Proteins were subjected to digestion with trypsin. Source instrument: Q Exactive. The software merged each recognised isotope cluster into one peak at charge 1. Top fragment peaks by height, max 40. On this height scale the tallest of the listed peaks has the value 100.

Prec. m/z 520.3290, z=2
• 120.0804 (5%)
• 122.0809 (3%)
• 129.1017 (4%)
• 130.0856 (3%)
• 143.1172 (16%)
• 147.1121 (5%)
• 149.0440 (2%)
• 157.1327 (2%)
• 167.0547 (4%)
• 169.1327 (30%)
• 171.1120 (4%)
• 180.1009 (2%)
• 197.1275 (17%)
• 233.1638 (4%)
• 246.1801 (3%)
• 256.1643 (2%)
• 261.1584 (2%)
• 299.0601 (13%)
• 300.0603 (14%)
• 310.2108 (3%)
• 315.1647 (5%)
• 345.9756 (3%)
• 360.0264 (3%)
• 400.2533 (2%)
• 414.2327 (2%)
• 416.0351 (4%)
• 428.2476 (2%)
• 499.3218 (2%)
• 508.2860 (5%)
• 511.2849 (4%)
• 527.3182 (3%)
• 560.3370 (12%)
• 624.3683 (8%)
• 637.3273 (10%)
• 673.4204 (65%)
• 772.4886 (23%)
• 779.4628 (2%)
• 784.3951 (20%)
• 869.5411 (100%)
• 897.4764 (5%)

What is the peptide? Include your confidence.
AVPVLSNLVK (prob. 99%)

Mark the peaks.
147.1121 is y1 | 246.1801 is y2 | 560.3370 is y5 | 673.4204 is y6 | 772.4886 is y7 | 869.5411 is y8 | 171.1120 is b2 | 129.1017 is y1-18 | 130.0856 is y1-17 | 143.1172 is a2 | 169.1327 is int(VP-28) | 197.1275 is int(VP) | 310.2108 is int(PVL) | 315.1647 is int(LSN) | 414.2327 is int(VLSN) | 428.2476 is int(LSNL) | 511.2849 is int(PVLSN) | 624.3683 is int(PVLSNL)

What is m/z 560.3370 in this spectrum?
The signal at m/z 560.3370 is annotated y5: the last 5 residues (SNLVK), charge 1+.

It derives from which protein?
Protein CELLULOSE SYNTHASE INTERACTIVE 1 (CSI1, F4IIM1), residues 1100 to 1109 (shared; other genes: 2).

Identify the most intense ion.
mz=869.5411; ion=y8; description=the last 8 residues (PVLSNLVK), charge 1+

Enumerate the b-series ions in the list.
b2.